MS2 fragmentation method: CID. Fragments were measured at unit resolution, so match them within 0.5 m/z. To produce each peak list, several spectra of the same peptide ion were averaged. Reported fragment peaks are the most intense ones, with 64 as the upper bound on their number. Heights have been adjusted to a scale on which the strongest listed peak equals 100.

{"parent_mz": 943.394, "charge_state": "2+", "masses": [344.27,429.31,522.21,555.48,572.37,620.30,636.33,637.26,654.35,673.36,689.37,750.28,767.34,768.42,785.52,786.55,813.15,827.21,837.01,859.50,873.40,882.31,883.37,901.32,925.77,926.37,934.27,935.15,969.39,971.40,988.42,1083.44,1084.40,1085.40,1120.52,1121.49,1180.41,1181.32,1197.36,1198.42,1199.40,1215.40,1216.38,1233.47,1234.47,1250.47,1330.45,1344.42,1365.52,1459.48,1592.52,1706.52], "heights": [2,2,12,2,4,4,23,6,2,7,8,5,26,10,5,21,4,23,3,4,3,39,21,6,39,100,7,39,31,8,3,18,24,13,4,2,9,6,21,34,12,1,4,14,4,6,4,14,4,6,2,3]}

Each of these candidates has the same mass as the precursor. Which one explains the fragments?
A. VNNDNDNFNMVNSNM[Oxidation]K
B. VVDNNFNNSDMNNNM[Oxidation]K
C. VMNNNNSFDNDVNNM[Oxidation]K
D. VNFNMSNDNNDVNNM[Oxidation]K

B, which is VVDNNFNNSDMNNNM[Oxidation]K.

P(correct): 0.99
What each peak is: 522.21 y4; 636.33 y5; 637.26 y5 isotope; 689.37 b6; 750.28 y6-NH3; 767.34 y6; 768.42 y6 isotope; 786.55 b7-NH3 or y13^2+; 882.31 y7; 883.37 y7 isotope; 969.39 y8; 1083.44 y9; 1180.41 y10-NH3; 1181.32 y10-NH3 isotope; 1197.36 y10; 1233.47 b11-NH3; 1234.47 b11-NH3 isotope; 1250.47 b11; 1344.42 y11; 1592.52 b14